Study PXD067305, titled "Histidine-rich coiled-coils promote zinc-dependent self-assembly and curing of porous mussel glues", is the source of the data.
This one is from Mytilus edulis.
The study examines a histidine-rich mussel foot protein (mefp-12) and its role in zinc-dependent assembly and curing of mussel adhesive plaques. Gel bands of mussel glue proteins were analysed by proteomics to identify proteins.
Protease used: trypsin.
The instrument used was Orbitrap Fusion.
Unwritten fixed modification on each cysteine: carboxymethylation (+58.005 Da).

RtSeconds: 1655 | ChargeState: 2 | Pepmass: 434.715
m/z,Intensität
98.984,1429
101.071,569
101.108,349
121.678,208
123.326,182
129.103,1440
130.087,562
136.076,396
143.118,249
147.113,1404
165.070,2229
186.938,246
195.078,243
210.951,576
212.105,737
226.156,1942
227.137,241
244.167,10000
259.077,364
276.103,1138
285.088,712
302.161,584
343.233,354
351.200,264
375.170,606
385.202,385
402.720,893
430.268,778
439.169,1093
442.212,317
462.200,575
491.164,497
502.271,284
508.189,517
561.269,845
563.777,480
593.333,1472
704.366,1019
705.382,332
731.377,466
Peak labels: 147.113 y1 +K | 244.167 y2 +P | 343.233 y3 +V | 430.268 y4 +S | 593.333 y5 +Y | 276.103 b2 +M(+15.99)Q | 439.169 b3 +Y | 129.103 y1-H2O | 130.087 y1-NH3 | 226.156 y2-H2O | 704.366 y6-NH3 | 212.105 b2-CH4SO | 259.077 b2-NH3 | 375.170 b3-CH4SO | 462.200 b4-CH4SO | 508.189 b4-H2O | 561.269 b5-CH4SO | 402.720 prec-CH4SO(2+) | 101.071 imm Q | 101.108 imm K | 136.076 imm Y
What it could be:
- M(+15.99)QYSVPK	almost certain
Mods: oxidation on M1; Cleavages seen: 5 of 6; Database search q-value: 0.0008; Order taken from the database: M1-Q2